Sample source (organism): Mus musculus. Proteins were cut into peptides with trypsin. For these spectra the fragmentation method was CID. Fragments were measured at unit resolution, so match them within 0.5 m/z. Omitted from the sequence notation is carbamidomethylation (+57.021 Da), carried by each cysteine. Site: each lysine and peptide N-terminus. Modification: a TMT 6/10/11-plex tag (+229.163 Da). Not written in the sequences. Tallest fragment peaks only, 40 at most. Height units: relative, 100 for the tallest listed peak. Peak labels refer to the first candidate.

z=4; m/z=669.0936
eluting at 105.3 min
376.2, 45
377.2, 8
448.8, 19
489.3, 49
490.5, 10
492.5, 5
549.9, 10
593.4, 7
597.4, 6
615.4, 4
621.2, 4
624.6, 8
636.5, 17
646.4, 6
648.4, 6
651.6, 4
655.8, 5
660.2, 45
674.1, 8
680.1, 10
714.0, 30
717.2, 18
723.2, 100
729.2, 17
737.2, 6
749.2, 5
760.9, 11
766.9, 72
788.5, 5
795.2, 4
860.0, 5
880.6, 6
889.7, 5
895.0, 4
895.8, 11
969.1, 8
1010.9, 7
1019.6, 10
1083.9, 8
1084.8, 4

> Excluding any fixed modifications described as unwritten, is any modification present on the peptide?
Yes, it carries oxidation on M5.

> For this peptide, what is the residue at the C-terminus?
The residue is lysine (K).

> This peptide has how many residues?
Its length is 18 residues.

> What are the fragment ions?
[(376.2, "y_1"), (489.3, "y_2"), (636.5, "y_3"), (624.6, "y_8²⁺"), (788.5, "y_11²⁺"), (889.7, "y_13²⁺"), (621.2, "b_3"), (749.2, "b_4"), (448.8, "b_5²⁺"), (549.9, "b_7²⁺"), (714.0, "b_10²⁺"), (860.0, "b_12²⁺"), (895.8, "b_13²⁺"), (969.1, "b_14²⁺"), (1019.6, "b_15²⁺"), (880.6, "y_13-H2O²⁺"), (648.4, "b_9-H2O²⁺"), (1083.9, "b_16-H2O²⁺"), (377.2, "y_1+i"), (490.5, "y_2+i")]

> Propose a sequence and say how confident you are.
DLYQM[+15.9949]SDSQLYEAFTFLK
Estimated confidence: 0.99
Close rivals: nothing close

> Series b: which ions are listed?
b3, b4, b5, b7, b10, b12, b13, b14 and b15.

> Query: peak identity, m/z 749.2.
Ion b_4 is the peak at m/z 749.2: the first 4 residues (DLYQ), charge 1+.

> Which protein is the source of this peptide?
Dihydropyrimidinase-related protein 1 (Crmp1, P97427), residues 172 to 189.